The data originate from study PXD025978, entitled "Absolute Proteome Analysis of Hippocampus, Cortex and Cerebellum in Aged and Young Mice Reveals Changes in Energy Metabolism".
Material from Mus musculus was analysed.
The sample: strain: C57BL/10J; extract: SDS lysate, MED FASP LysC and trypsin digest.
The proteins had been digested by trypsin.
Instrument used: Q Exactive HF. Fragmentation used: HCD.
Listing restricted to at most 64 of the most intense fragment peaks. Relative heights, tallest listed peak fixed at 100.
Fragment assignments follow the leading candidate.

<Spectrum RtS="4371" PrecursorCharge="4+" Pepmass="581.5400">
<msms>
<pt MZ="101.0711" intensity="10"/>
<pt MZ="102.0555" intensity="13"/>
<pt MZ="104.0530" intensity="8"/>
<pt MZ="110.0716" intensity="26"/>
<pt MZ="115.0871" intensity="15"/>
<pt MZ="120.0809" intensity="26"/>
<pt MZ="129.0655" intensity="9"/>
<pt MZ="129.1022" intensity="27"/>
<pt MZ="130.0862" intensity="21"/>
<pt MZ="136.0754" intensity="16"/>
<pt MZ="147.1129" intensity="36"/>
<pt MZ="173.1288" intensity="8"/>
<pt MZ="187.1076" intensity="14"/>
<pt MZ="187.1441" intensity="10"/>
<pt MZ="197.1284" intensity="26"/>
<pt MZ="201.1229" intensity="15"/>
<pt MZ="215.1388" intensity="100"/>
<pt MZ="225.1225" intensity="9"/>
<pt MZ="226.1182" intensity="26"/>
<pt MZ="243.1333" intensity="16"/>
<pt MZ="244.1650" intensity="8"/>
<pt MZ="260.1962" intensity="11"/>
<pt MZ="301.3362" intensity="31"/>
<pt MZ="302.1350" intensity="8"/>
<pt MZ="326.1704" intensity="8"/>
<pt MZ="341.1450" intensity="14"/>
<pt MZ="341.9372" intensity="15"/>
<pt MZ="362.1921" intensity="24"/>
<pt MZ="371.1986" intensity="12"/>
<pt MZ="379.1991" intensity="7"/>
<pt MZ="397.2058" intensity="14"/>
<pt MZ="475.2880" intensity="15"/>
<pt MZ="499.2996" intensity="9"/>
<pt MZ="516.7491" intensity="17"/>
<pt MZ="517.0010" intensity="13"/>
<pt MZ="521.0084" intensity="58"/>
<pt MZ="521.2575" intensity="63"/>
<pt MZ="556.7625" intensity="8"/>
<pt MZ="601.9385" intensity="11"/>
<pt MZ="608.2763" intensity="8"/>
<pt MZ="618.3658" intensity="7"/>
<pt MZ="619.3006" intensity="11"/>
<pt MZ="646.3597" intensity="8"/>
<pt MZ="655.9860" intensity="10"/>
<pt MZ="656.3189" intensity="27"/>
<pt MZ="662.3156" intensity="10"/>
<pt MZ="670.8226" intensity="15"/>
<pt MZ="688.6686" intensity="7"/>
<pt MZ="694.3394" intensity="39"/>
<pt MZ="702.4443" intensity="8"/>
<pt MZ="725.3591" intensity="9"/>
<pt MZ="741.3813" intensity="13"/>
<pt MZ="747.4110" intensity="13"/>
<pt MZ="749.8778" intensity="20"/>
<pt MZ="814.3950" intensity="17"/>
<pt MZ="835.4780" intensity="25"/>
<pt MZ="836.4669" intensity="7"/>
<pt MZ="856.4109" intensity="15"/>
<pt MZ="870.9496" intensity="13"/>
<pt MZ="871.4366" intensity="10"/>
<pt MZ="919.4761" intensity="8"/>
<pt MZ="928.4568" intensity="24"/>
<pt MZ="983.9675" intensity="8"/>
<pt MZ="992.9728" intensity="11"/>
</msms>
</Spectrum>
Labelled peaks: 101.07 = imm(Q), 102.06 = a1, 104.05 = imm(M), 110.07 = imm(H), 129.07 = int GA, 129.10 = y1-18, 130.09 = y1-17, 147.11 = y1, 215.14 = a2, 225.12 = b2-18, 226.12 = int PQ, 243.13 = b2, 260.20 = y2, 341.15 = int PQD, 362.19 = y6-18^2, 371.20 = y6^2, 475.29 = y4, 521.01 = y18^4, 521.26 = y18^4 iso1, 619.30 = y16^3, 694.34 = y18^3, 725.36 = b13-18^2, 741.38 = y6, 749.88 = y13^2, 814.40 = y14^2, 856.41 = y7, 870.95 = y15^2, 928.46 = y16^2, 983.97 = y17-17^2
Leading candidate: ELPQDLEGARNMIDEHSQLK
Assignment confidence: 99%
PTMs: none | Chemical formula: C97H159N29O35S | Theoretical neutral mass: 2322.1274 Da | Precursor mass error: +1.5 ppm | Backbone bonds with an ion: 10 of 19 | Species: Mus musculus | Measured neutral mass: 2322.131 Da | Stretches of unproven order: E1-L2, P3-Q4, G8-I13, E15-H16, S17-Q18